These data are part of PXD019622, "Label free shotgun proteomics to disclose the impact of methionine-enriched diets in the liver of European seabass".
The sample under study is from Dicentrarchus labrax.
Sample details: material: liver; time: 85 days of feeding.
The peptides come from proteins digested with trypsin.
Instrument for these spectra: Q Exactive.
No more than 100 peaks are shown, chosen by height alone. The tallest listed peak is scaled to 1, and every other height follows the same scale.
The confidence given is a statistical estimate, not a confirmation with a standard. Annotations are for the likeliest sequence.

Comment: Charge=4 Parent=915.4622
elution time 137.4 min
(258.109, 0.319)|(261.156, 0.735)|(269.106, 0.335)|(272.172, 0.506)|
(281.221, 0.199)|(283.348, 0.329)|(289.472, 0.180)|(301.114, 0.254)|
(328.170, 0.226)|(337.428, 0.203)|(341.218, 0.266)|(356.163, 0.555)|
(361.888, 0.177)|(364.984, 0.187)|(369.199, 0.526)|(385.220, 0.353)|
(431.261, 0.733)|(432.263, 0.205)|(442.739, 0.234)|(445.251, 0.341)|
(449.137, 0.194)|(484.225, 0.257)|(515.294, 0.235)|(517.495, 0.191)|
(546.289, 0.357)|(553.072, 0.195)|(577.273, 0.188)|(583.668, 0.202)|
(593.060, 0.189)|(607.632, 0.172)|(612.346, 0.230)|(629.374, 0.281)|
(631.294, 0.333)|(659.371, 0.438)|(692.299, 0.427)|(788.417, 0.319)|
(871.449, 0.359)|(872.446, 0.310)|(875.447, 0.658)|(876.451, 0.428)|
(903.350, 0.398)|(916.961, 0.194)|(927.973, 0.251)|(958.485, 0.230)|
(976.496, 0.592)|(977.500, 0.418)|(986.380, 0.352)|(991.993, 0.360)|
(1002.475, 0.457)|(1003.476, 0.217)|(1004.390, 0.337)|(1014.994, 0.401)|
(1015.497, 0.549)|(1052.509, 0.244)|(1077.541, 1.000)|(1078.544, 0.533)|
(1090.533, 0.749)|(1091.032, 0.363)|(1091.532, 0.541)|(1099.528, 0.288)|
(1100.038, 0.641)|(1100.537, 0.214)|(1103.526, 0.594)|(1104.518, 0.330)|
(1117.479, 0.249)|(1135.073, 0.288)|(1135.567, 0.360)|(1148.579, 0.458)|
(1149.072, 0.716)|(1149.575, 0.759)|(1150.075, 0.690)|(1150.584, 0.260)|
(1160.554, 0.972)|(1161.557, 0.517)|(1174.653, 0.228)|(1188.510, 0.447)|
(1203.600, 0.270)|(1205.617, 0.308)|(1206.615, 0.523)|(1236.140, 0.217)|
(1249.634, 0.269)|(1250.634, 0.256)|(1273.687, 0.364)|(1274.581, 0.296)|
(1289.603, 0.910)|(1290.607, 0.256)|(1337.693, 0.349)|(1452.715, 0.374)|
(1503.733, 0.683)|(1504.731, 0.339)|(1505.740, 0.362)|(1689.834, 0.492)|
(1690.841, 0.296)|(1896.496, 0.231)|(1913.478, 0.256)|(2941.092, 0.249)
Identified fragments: 261.156 is y2 +NK | 431.261 is y4 +GI | 546.289 is y5 +D | 659.371 is y6 +L | 788.417 is y7 +E | 875.447 is y8 +S | 976.496 is y9 +T | 1077.541 is y10 +T | 1148.579 is y11 +A | 1249.634 is y12 +T | 385.220 is b3 +RLD | 612.346 is b5 +QV | 991.993 is b16^2 | 1149.072 is b20^2 | 1205.617 is b21^2 +L | 958.485 is y9-18 | 1090.533 is b19-18^2 | 432.263 is y4 13C | 876.451 is y8 13C | 977.500 is y9 13C | 1078.544 is y10 13C | 1091.032 is b19-18^2 13C | 1091.532 is b19-18^2 13C2 | 1149.575 is b20^2 13C | 1150.075 is b20^2 13C2 | 1150.584 is b20^2 13C3 | 1250.634 is y12 13C
Top candidate: RLDQVEQELNELRETEGGTVLTATTSELDGINK - fairly confident, 90%
Mods: none
Elemental formula: C152H256N44O60
Precursor mass error: -3.7 ppm
Bond coverage: 14 of 32
Order not shown by the fragments: R1-D3, Q4-V5, E6-E16, G17-V20, G30-I31, N32-K33